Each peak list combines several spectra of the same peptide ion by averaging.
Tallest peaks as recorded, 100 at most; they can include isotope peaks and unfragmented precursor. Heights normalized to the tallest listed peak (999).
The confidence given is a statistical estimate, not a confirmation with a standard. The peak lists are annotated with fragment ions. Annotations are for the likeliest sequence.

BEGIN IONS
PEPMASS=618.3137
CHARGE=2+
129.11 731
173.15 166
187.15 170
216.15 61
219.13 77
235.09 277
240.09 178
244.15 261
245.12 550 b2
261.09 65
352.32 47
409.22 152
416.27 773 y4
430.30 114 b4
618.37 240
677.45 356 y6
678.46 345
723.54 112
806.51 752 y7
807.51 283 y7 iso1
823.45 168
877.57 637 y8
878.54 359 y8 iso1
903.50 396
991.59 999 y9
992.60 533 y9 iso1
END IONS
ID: MLNAEFNGIAR
P(correct): 99%
PTMs: none | Elemental formula: C53H86N16O16S | Calculated mass: 1234.6128 Da | Intensity explained: 61% | Backbone bonds with an ion: 5 of 10

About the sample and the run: Species: Zea mays. Tandem mass spectra were obtained by HCD. Low-resolution MS/MS; allow 0.5 m/z on fragment masses.